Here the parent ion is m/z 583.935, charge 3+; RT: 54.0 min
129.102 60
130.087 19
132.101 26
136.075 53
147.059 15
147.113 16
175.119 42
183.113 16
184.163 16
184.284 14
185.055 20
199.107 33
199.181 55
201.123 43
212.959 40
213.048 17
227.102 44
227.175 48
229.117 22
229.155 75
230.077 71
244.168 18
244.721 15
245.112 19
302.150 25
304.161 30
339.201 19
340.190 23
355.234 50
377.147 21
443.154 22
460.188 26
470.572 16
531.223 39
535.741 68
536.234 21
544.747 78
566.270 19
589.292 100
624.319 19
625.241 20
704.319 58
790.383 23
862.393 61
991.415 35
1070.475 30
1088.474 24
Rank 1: DNFTAIPEGTN(+0.98)GVEER, probability 0.99
Elemental formula: C73H112N20O30
Monoisotopic mass: 1748.7853 Da
Matched intensity: 51%
Cleavages seen: 8 of 15
Source protein: DPYSL3 protein (DPYSL3, A7MBI5)
Residues: 460-475
Protein's organism: Bos taurus
Measured neutral mass: 1748.783 Da
Fragment assignments:
- 175.119: y1
- 304.161: y2
- 589.292: y5
- 704.319: y6
- 862.393: y8
- 1088.474: y10
- 544.747: y10²⁺
- 230.077: b2
- 377.147: b3
- 1070.475: y10-H2O
- 535.741: y10-H2O²⁺
- 536.234: y10-NH3²⁺
- 213.048: b2-NH3
- 460.188: b4-H2O
- 531.223: b5-H2O
- 199.107: int(PE-CO)
- 201.123: int(VE-CO)
- 227.102: int(PE)
- 229.117: int(VE)

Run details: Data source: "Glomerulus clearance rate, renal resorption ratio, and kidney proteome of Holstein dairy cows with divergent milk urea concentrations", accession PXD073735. The origin of the sample is Bos taurus. Conditions of this sample: strain: German Holstein; material: kidney cortex and medulla; medium: total mixed ration, 15% crude protein. The digestion used trypsin. The mass spectrometer used for acquisition was Q Exactive HF.